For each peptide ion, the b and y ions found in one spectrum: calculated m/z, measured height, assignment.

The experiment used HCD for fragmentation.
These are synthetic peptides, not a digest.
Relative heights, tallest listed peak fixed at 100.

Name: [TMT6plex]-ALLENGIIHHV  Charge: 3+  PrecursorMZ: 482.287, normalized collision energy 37
118.086 3 y1
253.148 4 y4++
255.145 67 y2
301.207 38 b1
392.204 29 y3
414.291 100 b2
459.743 2 y8++
505.288 18 y4
527.375 66 b3
618.372 2 y5
656.418 41 b4
675.394 7 y6
770.461 7 b5
789.437 4 y7
827.482 19 b6
940.567 2 b7

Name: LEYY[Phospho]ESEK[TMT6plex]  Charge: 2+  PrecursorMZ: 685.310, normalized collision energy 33
243.134 72 b2
376.276 61 y1
406.197 16 b3
505.318 38 y2
564.247 72 y6++
592.350 100 y3
628.768 2 y7++
649.227 11 b4
721.393 86 y4
778.270 4 b5
964.423 56 y5
1127.486 26 y6

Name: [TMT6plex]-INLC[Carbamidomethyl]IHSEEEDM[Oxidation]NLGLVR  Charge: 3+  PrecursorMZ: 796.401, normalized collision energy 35
175.119 22 y1
274.187 5 y2
343.254 15 b1
444.293 11 y4
457.297 27 b2
490.781 26 b6++
534.297 18 b7++
557.377 6 y5
570.381 39 b3
598.818 10 b8++
663.340 12 b9++
671.420 8 y6
727.861 6 b10++
730.412 100 b4
772.854 3 y13++
785.374 11 b11++
818.455 5 y7
843.496 64 b5
858.892 4 b12++
915.914 2 b13++
933.482 2 y8
980.555 8 b6
1062.525 3 y9
1191.567 4 y10
1320.610 5 y11
1407.642 8 y12
1544.701 3 y13

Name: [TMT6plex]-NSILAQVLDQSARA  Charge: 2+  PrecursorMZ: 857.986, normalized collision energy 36
246.156 3 y2
317.193 6 y3
344.213 29 b1
404.225 7 y4
431.245 46 b2
532.284 100 y5
544.329 54 b3
647.311 10 y6
657.413 46 b4
686.383 3 y13++
728.450 29 b5
760.395 11 y7
813.462 14 b13++
856.509 45 b6
859.463 12 y8
955.577 19 b7
987.522 15 y9
1058.559 30 y10
1068.661 8 b8
1171.643 35 y11
1183.688 25 b9
1284.727 11 y12
1371.759 18 y13

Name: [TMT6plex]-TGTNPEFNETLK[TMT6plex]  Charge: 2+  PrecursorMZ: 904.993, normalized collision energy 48
331.218 57 b1
376.276 78 y1
388.239 55 b2
489.287 58 b3
489.360 26 y2
590.407 22 y3
603.330 100 b4
700.383 10 b5
719.450 6 y4
829.425 21 b6
976.494 4 b7
980.561 3 y6
1090.537 6 b8

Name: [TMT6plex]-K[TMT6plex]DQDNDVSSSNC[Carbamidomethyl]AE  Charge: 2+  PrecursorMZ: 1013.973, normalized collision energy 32
148.060 3 y1
219.098 4 y2
379.128 30 y3
493.171 12 y4
587.428 15 b1
637.343 59 b7++
667.235 9 y6
680.859 35 b8++
702.455 59 b2
724.375 30 b9++
754.267 15 y7
767.891 28 b10++
824.913 82 b11++
830.514 8 b3
853.336 8 y8
904.928 100 b12++
940.446 66 b13++
945.541 47 b4
1059.583 7 b5
1174.610 62 b6
1273.679 36 b7
1360.711 18 b8
1534.775 5 b10